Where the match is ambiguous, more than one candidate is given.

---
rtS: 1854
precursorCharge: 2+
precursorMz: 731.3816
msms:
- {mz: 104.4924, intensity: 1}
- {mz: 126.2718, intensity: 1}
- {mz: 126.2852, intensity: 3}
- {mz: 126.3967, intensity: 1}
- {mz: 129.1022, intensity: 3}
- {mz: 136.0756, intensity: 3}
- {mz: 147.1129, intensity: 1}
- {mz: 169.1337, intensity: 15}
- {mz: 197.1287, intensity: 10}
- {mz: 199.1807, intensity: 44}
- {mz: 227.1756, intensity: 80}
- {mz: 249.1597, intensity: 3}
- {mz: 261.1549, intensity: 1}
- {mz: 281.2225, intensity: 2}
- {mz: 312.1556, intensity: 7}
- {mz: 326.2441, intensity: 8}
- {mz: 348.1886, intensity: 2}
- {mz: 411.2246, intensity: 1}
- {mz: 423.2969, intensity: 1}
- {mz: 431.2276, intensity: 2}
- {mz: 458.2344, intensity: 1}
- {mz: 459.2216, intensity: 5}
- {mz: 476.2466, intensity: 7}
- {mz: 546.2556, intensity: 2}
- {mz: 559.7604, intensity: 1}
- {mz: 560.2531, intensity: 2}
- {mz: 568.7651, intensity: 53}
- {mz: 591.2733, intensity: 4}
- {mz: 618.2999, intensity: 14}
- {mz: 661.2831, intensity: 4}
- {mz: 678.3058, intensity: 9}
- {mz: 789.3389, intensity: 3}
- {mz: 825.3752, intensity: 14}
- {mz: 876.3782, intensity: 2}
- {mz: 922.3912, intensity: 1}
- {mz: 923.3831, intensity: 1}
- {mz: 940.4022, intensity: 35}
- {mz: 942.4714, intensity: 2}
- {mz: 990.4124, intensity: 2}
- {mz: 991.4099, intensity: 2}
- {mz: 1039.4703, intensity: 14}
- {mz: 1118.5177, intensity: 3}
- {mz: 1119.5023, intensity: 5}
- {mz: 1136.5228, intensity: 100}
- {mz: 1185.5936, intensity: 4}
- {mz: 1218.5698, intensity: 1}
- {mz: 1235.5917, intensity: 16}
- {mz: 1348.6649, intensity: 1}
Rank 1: IIVPVDFSDQSNK (secure, 99%)
Elemental formula: C65H104N16O22
Intensity explained: 94%
Backbone bonds with an ion: 12 of 12
Protein: UspA domain-containing protein (Celly_2212, F0RFQ8)
Protein positions: 4-16
Precursor neutral mass: 1460.749 Da
Order taken from the database: none
Assigned peaks: 1136.5228 y10+, 227.1756 b2+, 568.7651 y10++, 199.1807 a2+, 940.4022 y8+, 1235.5917 y11+, 169.1337 internal VP-CO, 618.2999 y11++, 1039.4703 y9+, 825.3752 y7+, 197.1287 internal VP, 678.3058 y6+, 326.2441 b3+, 312.1556 internal PVD, 476.2466 y4+, 1119.5023 y10-NH3+, 459.2216 y4-NH3+, 661.2831 y6-NH3+, 591.2733 y5+, 1118.5177 y10-H2O+, 129.1022 y1-H2O+, 348.1886 y3+, 546.2556 internal PVDFS, 560.2531 y10-NH3++, 1348.6649 y12+, 147.1129 y1+, 559.7604 y10-H2O++, 261.1549 y2+, 458.2344 y4-H2O+, 411.2246 internal VPVD, 923.3831 y8-NH3+, 922.3912 y8-H2O+, 1218.5698 y11-NH3+, 423.2969 b4+

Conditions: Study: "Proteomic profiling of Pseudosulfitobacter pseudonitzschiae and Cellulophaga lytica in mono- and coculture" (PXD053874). Species listed for the study: Cellulophaga lytica and Pseudosulfitobacter pseudonitzschiae. Sample details: material: cells from agar colonies; medium: RMAR agar (1.2% agar). The proteins had been digested by trypsin. Instrument: Orbitrap Exploris 480 (fragmentation by HCD).